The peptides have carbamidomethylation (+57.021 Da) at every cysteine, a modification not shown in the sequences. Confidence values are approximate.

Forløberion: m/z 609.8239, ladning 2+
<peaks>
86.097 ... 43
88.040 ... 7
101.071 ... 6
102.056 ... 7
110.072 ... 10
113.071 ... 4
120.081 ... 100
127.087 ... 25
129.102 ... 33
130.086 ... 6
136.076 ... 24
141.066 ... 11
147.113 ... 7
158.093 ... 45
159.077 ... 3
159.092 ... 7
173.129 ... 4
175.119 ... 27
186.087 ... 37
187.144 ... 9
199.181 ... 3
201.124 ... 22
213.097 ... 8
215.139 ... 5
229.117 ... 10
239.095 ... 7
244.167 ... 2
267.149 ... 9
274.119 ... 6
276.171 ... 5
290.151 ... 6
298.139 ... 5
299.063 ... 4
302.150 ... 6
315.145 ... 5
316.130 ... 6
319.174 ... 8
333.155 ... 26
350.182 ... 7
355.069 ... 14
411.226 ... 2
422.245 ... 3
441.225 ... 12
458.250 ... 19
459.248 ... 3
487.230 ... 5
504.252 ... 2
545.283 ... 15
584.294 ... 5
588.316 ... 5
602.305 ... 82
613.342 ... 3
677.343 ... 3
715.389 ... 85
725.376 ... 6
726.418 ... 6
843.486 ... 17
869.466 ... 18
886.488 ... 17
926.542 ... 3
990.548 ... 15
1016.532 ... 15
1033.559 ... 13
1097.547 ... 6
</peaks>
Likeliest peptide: NAFK[Carbamyl]LGSPWR (confidence 90%)
Modified residues: carbamylation on K4 | Chemical formula: C56H83N17O14 | Calculated monoisotopic mass: 1217.6305 Da | Matched intensity: 63% | Bond coverage: 7 of 9 | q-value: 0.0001 | Protein match: aldehyde dehydrogenase (NAD(+)) (DPMN_103504, A0A9D4HA63) | Location: 88-97 | Residues the ladder does not order: N1-A2, P8-W9
Interpreted peaks: 175.12 is y1; 458.25 is y3; 545.28 is y4; 602.31 is y5; 715.39 is y6; 886.49 is y7; 1033.56 is y8; 186.09 is b2; 333.16 is b3; 504.25 is b4; 441.23 is y3-NH3; 584.29 is y5-H2O; 869.47 is y7-NH3; 1016.53 is y8-NH3; 315.15 is b3-H2O; 316.13 is b3-NH3; 487.23 is b4-NH3; 158.09 is a2; 319.17 is internal-FK[Carbamyl]; 86.10 is L/I immonium; 120.08 is F immonium; 159.09 is W immonium

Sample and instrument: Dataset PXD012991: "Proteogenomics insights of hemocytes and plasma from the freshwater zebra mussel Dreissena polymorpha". The biological source of the sample is Dreissena polymorpha. Digestion was done with trypsin. Instrument used: Q Exactive.